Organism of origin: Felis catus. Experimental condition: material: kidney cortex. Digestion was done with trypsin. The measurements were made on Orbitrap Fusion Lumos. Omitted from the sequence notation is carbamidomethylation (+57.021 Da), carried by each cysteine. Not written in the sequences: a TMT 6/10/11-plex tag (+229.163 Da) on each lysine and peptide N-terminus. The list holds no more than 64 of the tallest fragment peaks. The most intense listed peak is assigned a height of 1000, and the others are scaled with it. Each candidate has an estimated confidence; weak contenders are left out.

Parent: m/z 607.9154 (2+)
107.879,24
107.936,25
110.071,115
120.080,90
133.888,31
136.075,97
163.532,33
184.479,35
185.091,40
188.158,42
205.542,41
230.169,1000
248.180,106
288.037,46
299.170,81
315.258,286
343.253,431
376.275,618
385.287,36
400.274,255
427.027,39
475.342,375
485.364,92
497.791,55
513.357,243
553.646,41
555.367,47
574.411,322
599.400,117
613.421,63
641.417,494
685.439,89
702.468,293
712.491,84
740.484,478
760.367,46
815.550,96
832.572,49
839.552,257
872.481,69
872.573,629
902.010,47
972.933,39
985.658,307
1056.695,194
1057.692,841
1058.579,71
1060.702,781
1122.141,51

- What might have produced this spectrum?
  LGLQVVK
Estimated confidence: 99%

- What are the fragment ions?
  230.169: tag ion, 299.170: internal-GLQ, 315.258: a1+, 343.253: b1+, 376.275: y1+, 400.274: b2+, 475.342: y2+, 485.364: a3+, 513.357: b3+, 574.411: y3+, 599.400: precursor-NH3++, 613.421: a4+, 641.417: b4+, 685.439: y4-NH3+, 702.468: y4+, 712.491: a5+, 740.484: b5+, 815.550: y5+, 839.552: b6+, 872.573: y6+

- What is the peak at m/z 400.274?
  The m/z 400.274 peak is b2+, meaning the first 2 residues (LG), charge 1+.

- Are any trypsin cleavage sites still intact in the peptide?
  No missed sites.

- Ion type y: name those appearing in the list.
  y1, y2, y3, y4, y5 and y6.

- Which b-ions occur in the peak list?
  b1, b2, b3, b4, b5 and b6.